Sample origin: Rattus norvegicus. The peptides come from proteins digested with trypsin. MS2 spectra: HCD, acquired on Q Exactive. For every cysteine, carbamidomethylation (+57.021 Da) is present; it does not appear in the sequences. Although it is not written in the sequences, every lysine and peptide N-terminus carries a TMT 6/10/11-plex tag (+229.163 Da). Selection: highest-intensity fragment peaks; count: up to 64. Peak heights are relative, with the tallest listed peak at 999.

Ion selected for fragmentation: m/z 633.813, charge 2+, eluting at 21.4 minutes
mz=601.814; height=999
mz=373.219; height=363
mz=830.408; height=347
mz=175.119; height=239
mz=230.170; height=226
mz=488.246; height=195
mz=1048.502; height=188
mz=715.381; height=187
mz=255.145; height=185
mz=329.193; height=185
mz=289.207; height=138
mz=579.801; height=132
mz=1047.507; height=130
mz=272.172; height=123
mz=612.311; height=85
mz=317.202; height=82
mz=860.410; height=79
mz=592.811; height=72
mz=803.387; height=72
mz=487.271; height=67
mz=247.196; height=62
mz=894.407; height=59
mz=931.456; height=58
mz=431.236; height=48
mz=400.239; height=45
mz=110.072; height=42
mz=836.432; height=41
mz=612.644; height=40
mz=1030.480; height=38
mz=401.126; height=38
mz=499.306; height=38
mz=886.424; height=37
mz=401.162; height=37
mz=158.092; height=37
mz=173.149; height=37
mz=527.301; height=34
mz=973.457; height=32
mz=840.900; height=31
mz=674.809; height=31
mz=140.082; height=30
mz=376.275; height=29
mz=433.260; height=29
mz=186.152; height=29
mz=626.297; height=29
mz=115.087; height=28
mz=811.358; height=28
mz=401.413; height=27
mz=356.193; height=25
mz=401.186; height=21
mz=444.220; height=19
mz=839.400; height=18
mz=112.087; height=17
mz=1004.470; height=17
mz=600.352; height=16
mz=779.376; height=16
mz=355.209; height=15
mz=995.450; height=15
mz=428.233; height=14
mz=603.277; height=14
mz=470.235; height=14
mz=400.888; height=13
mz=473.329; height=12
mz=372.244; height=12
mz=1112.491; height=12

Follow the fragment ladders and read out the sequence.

Given a precursor m/z of 633.813 and a charge of 2+, the neutral mass equals 1265.611 Da.

y-ion series, C-terminus onward, starting at 19.018 (water plus a proton):
y1 175.119: +156.101 = R
y2 272.172: +97.053 = P
y3 373.219: +101.047 = T
y4 488.246: +115.027 = D
y5 603.277: +115.031 = D
y7 803.387: +200.110 = possibly L/I + S, or T + V
The whole peptide (MH+) lies 463.23 above the last y ion, matching possibly M(+15.99) + S, after taking off the terminal +229.16

b ladder (N-terminus first), start = proton (1.007):
b1 317.202: +316.195 = S with the terminal +229.16
b 779.376: +462.174 = a gap that this step does not resolve
b 894.407: +115.031 = D
b 995.450: +101.043 = T
From the last b ion up to MH+ less water: 253.16 = possibly P + R

Given the precursor mass, the b ion at 317.202 and the y ion at 803.387 break bonds that are 147.04 apart: M(+15.99)

What the steps support is SM[+15.9949]<gap 200.110>DDTPR; they leave the rest open.

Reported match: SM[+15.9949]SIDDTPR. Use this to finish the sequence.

200.110: SI, 200.116 by calculation
Total: 1265.612 Da calculated, 1265.611 Da from the precursor.

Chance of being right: 99%
Peak labels: 175.119 = y1 +R | 272.172 = y2 +P | 373.219 = y3 +T | 488.246 = y4 +D | 603.277 = y5 +D | 803.387 = y7 +SI | 317.202 = b1 +S | 779.376 = b5 | 894.407 = b6 +D | 995.450 = b7 +T | 158.092 = y1-NH3 | 255.145 = y2-NH3 | 355.209 = y3-H2O | 356.193 = y3-NH3 | 470.235 = y4-H2O | 886.424 = y8-CH4SO | 400.239 = b2-CH4SO | 487.271 = b3-CH4SO | 600.352 = b4-CH4SO | 715.381 = b5-CH4SO | 830.408 = b6-CH4SO | 931.456 = b7-CH4SO | 289.207 = a1 | 601.814 = prec-CH4SO^2 | 112.087 = Imm-R-NH3 | 230.170 = cleaved tag